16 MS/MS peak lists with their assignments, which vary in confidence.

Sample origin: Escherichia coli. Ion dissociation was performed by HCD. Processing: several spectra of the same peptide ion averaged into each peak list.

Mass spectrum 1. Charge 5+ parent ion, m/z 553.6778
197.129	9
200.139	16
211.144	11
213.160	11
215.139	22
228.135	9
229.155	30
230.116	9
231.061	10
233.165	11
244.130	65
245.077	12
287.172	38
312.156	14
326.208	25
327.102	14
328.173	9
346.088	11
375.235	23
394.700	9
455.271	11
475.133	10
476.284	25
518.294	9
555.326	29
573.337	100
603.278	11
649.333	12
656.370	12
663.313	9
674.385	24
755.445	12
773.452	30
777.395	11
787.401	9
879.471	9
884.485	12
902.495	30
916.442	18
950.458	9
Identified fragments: y3 +SIR (375.24) | y4 +T (476.28) | y5 +P (573.34) | y5^2 (287.17) | y6 +T (674.39) | y7 +V (773.45) | y8 +E (902.50) | b5 (603.28) | b7 +AL (787.40) | b8 +E (916.44) | y5-18 (555.33) | y6-18 (656.37) | y7-18 (755.45) | y8-18 (884.49) | b3-18 (328.17) | internal-TL-18 (197.13) | internal-LV (213.16) | internal-TL (215.14) | internal-DD (231.06) | internal-DE (245.08) | internal-DDD (346.09) | internal-DDDE (475.13)
First choice: MTLEQALEFIDDDELVEVTPTSIR
ID confidence: probable

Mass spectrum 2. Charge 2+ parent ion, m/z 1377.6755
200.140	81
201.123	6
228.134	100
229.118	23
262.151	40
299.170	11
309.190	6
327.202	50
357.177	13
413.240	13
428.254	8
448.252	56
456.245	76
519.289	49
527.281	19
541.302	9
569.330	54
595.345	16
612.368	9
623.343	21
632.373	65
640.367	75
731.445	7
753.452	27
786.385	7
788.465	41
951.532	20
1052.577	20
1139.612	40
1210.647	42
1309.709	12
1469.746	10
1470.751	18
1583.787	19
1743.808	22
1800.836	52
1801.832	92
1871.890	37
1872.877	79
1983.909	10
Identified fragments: y2 +SR (262.15) | y4 +SV (448.25) | y5 +A (519.29) | y6 +L (632.37) | y7 +V (731.45) | y8 +G (788.47) | y9 +Y (951.53) | y10 +T (1052.58) | y11 +S (1139.61) | y12 +A (1210.65) | y13 +V (1309.71) | y14 +C(cam) (1469.75) | y17 +GC(cam)N(deam) (1801.83) | y18 +A (1872.88) | b2 +NI (228.13) | b3 +V (327.20) | b4 +E (456.25) | b5 +L (569.33) | b6 +A (640.37) | b7 +I (753.45) | y19-18 (1983.91) | b3-18 (309.19) | b6-17 (623.34) | a2 (200.14) | a4 (428.25) | a6 (612.37) | internal-VE-28 (201.12) | internal-VE (229.12) | internal-VELA (413.24)
First choice: NIVELAIEAGC(cam)N(deam)C(cam)VASTYGVLASVSR
ID confidence: secure

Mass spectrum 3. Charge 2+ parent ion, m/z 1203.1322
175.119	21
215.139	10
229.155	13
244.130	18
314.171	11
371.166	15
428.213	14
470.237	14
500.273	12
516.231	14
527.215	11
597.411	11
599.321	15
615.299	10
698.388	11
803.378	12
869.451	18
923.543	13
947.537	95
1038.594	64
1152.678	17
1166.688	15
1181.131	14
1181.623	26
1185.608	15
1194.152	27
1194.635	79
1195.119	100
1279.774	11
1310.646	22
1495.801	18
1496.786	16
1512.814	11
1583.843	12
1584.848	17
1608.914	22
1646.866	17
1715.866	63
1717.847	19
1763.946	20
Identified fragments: y1 +R (175.12) | y13 (1512.81) | b3 +NQQ (371.17) | b4 +V (470.24) | y13-17 (1495.80) | y14-17 (1608.91) | precursor-18^2 (1194.15) | precursor-17^2 (1194.64) | precursor-17^2 isotope (1195.12) | y13-17 isotope (1496.79)
First choice: NQQVFYIGTNQPEVLTEIRR
ID confidence: uncertain

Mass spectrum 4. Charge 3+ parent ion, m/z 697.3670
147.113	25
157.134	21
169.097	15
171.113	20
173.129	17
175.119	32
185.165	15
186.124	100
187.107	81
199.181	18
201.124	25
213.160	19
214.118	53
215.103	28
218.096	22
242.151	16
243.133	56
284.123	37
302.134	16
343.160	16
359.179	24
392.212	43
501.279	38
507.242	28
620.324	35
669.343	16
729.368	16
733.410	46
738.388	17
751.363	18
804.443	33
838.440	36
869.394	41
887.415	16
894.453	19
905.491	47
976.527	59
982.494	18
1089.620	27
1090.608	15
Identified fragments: y1 +K (147.11) | y4 +TGS (392.21) | y5 +D (507.24) | y6 +I (620.32) | y7 +L (733.41) | y8 +A (804.44) | y9 +T (905.49) | y10 +A (976.53) | y11 +I (1089.62) | b2 +N(deam)V (215.10) | a2 (187.11) | y11 isotope (1090.61)
First choice: N(deam)VEEGGSLTIIATALIDTGSK
ID confidence: secure

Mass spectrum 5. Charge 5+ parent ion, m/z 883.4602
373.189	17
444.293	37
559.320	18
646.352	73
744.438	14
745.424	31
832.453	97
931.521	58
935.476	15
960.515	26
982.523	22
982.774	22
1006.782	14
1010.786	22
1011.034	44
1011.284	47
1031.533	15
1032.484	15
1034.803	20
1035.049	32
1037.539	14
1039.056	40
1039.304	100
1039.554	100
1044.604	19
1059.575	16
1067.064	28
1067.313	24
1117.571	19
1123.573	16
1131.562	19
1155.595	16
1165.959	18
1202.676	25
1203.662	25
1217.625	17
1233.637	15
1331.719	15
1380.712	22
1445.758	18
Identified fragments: y4 (444.29) | y5 +D (559.32) | y6 +S (646.35) | y7 +V (745.42) | y8 +S (832.45) | y9 +V (931.52) | y10 +I (1044.60) | y12 +GT (1202.68) | y13 +E (1331.72) | y14 +N (1445.76) | y18^2 (935.48) | b3 +MQL (373.19) | b24^2 (1380.71) | y12 isotope (1203.66)
First choice: MQLNSTEISELIKQRIAQFN(deam)VVSEAHNEGTIVSVSDGVIR
ID confidence: uncertain
Runners-up: MQLN(deam)STEISELIKQRIAQFNVVSEAHNEGTIVSVSDGVIR - uncertain
The fragments leave the site open.

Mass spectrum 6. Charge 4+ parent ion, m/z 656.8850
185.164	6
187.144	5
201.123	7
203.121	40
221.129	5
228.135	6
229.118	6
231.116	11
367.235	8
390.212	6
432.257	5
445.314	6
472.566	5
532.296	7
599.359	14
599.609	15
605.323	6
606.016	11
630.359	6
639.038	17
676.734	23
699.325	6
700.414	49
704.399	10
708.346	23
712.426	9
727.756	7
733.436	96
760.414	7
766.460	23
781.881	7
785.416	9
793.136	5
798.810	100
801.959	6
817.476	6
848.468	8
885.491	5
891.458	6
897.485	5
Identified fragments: y14^2 (801.96) | y16^3 +GR (606.02) | y17^3 +V (639.04) | y18^3 +L (676.73) | y19^3 +A (700.41) | y20^3 +V (733.44) | y21^3 +V (766.46) | y22^3 +P (798.81) | y22^4 (599.36) | b2 +MV (231.12) | b23^3 (817.48) | a2 (203.12) | internal-PVVA (367.24) | y22^4 isotope (599.61)
First choice: MVPVVALVGRPNVGKSTLFNRLTR
ID confidence: probable

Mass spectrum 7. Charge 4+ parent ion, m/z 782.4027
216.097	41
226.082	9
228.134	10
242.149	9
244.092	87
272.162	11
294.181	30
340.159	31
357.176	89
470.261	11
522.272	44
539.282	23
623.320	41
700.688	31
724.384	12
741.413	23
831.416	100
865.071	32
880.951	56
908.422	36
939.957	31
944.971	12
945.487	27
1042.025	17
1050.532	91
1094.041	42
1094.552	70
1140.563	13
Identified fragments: y2 +FK (294.18) | y4 +PM (522.27) | y5 +T (623.32) | y15^2 (831.42) | y16^2 +V (880.95) | y19^2 +PNQ (1050.53) | y19^3 (700.69) | y20^2 +S (1094.04) | b2 +NE (244.09) | b3 +L (357.18) | b4 +L (470.26) | b7 +SLA (741.41) | b2-18 (226.08) | b5-18 (539.28) | b7-17 (724.38) | a2 (216.10) | internal-QV (228.13) | internal-SLA (272.16) | internal-PNQ (340.16) | y20^2 isotope (1094.55)
First choice: NELLSLAAQSPNQVTGVRPNGLEDTPMFK
ID confidence: probable

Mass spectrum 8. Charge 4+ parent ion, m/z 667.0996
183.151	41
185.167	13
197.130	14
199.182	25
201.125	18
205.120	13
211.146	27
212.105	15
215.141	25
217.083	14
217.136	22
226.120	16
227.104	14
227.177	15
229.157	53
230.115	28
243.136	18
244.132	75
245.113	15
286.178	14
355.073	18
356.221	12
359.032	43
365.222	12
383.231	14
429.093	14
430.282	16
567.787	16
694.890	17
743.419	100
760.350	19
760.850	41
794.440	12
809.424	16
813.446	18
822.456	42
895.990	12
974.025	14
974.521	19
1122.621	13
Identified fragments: y4 (430.28) | y12^2 (694.89) | y13^2 +P (743.42) | y15^2 +GT (822.46) | y16^2 +F (895.99) | y15-18^2 (813.45) | y18-18^2 (974.03) | y18-18^2 isotope (974.52)
First choice: MNQTLLSSFGTPFERVENALAALR
ID confidence: uncertain

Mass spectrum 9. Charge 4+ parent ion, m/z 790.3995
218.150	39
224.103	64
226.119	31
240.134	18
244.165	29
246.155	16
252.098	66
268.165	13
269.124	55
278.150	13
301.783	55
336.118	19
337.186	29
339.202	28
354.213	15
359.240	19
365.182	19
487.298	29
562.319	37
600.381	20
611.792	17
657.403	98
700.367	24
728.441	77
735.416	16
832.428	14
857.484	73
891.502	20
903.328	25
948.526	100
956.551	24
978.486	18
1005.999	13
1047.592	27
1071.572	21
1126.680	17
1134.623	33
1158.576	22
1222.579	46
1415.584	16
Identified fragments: y2 +AK (218.15) | y6 (562.32) | y10 (978.49) | y12 +PM(ox) (1222.58) | y12^2 (611.79) | y20^2 (1006.00) | b3 +NGP (269.12) | y12-64 (1158.58) | b3-17 (252.10) | b4-17 (365.18) | internal-GPL (268.17) | internal-PLQ (339.20)
First choice: NGPLQAM(ox)LVAHDGPVLGLHPM(ox)FGPDSGSLAK
ID confidence: uncertain

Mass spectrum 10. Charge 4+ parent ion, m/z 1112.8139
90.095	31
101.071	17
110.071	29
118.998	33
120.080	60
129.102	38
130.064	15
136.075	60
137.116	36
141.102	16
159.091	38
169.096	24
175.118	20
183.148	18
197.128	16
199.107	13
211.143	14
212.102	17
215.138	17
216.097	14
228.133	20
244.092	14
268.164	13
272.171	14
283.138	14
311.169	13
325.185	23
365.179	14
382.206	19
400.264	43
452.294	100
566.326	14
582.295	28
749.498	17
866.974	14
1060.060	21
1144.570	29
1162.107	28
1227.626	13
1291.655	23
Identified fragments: y1 +R (175.12) | y2 +P (272.17) | y3 +K (400.26) | y16^2 (866.97) | y20^2 (1060.06) | y22^2 +GF (1162.11) | y23^2 +M (1227.63) | y25^2 +GA (1291.66) | b2 +NP (212.10) | b3 +L (325.19) | b4 +G (382.21) | b6 +LA (566.33) | b4-17 (365.18) | internal-PLG (268.16) | internal-QPG (283.14) | imm. Q (101.07) | imm. F (120.08)
First choice: NPLGLAAGLDKDGECIDALGAMGFGSIEIGTVTPRPQPGNDKPR
ID confidence: probable

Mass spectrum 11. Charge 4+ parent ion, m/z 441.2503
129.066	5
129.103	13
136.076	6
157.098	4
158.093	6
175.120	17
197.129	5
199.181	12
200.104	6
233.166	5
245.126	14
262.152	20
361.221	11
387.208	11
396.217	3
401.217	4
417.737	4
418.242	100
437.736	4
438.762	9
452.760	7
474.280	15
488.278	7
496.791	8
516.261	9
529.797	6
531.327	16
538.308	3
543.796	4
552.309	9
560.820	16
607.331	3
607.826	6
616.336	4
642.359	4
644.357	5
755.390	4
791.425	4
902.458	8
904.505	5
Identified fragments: y1 +R (175.12) | y2 +S (262.15) | y3 +V (361.22) | y4 +G (418.24) | y5 +L (531.33) | b4 (516.26) | b5 +K (644.36) | b6 +F (791.43) | b6^2 (396.22) | b7 +I (904.51) | b7^2 (452.76) | b8^2 +A (488.28) | b9^2 +Q (552.31) | b10^2 +Q (616.34) | y1-17 (158.09) | y2-17 (245.13) | y6-17 (642.36) | b6-18^2 (387.21) | b9-17^2 (543.80) | b10-18^2 (607.33) | b10-17^2 (607.83) | internal-GV-28 (129.10) | internal-GV (157.10) | internal-AQ (200.10)
First choice: MRLDKFIAQQLGVSR
ID confidence: secure

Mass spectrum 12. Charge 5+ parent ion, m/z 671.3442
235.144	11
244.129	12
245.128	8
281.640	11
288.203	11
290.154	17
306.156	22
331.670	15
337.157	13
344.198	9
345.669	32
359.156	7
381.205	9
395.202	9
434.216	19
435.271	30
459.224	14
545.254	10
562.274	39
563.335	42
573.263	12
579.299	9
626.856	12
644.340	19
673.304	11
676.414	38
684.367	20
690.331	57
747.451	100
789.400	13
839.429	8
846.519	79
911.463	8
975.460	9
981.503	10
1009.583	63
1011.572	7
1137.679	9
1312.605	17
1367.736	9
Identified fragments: y2 +LR (288.20) | y3 +F (435.27) | y4 +Q (563.34) | y5 +L (676.41) | y6 +A (747.45) | y7 +V (846.52) | y8 +Y (1009.58) | y9 +K (1137.68) | y10^2 +D (626.86) | y11 +N(deam) (1367.74) | y11^2 (684.37) | b3 +PAH (306.16) | b4 +Q (434.22) | b5 +Q (562.27) | b5^2 (281.64) | b6 +Q (690.33) | b6^2 (345.67) | b7 +V (789.40) | b7^2 (395.20) | b9 +AD (975.46) | b6-17 (673.30) | b6-17^2 (337.16) | internal-DK (244.13) | internal-N(deam)DK (359.16)
First choice: PAHQQQVADILRDPEASEN(deam)DKYVALQFLR
ID confidence: secure

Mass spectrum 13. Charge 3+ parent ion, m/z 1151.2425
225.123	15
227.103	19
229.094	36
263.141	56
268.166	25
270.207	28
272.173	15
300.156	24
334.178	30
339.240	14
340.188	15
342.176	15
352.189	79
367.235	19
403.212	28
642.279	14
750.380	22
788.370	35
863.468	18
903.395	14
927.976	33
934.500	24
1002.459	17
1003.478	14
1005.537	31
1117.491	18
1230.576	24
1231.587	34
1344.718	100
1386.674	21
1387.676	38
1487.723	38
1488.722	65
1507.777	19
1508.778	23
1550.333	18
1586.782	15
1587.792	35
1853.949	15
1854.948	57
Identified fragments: y6 (750.38) | y7 +L (863.47) | y8 +A (934.50) | y9 +A (1005.54) | y12 +PEL (1344.72) | y13 +Y (1507.78) | b2 +NN (229.09) | b3 +L (342.18) | b6 +DNA (642.28) | b13 (1508.78) | internal-AVE (300.16) | internal-PEL (340.19)
First choice: NNLDNAVEQLRQITGN(deam)YYPELAALNVENFK
ID confidence: probable

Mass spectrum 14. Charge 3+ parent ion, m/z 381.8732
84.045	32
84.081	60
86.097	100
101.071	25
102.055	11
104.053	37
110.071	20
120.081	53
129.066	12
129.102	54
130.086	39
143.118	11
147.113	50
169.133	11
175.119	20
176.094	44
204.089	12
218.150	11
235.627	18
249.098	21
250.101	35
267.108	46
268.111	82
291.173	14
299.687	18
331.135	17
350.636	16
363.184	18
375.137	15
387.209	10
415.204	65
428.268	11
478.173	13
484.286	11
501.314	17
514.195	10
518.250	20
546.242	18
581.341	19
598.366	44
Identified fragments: y4 (501.31) | y5 +P (598.37) | y5^2 (299.69) | b4 (415.20) | b5 +M (546.24) | y4-17 (484.29) | y5-17 (581.34) | y5-17^2 (291.17) | a4 (387.21) | a5 (518.25) | imm. L/I (86.10) | imm. M (104.05)
First choice: NRSGMPVRLN
ID confidence: probable

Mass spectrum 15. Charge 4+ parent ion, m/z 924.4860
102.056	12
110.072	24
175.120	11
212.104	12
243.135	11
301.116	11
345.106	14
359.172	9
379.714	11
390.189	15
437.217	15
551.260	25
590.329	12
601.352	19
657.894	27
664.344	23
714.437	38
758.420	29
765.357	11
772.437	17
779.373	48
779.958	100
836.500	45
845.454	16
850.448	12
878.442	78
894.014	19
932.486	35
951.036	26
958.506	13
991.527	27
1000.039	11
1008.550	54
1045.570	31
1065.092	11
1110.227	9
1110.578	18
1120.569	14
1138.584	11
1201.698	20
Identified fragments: y1 +R (175.12) | y5 (590.33) | y7 +PA (758.42) | y7^2 (379.71) | y8 +S (845.45) | y9 +S (932.49) | y10 +L (1045.57) | y3-17 (359.17) | imm. H (110.07)
First choice: NAAKIITHPNFN(deam)GNTLDNDIMLIKLSSPATLNSR
ID confidence: outside chance
Runners-up: N(deam)AAKIITHPNFNGNTLDNDIMLIKLSSPATLNSR - outside chance; NAAKIITHPNFNGN(deam)TLDNDIMLIKLSSPATLNSR - outside chance; NAAKIITHPN(deam)FNGNTLDNDIMLIKLSSPATLNSR - outside chance
The fragments leave the site open.

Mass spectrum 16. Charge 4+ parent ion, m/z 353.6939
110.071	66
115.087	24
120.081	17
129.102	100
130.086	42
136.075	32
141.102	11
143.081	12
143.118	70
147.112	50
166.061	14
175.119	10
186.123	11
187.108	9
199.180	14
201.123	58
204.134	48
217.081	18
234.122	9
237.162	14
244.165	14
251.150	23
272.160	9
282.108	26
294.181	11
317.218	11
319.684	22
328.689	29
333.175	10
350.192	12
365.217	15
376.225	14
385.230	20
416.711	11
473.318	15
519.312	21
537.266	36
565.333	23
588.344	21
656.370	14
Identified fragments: y1 +K (147.11) | y2 +G (204.13) | y3 +I (317.22) | y5 +TT (519.31) | y6 +H (656.37) | y6^2 (328.69) | y7^2 +I (385.23) | y1-18 (129.10) | y1-17 (130.09) | y2-18 (186.12) | y2-17 (187.11) | y4-17^2 (201.12) | y6-18^2 (319.68) | y7-18^2 (376.23) | internal-IH (251.15) | internal-TIG (272.16) | imm. H (110.07)
First choice: NDKN(deam)GIIHTTIGK
ID confidence: favoured
Runners-up: N(deam)DKNGIIHTTIGK - outside chance
The fragments leave the site open.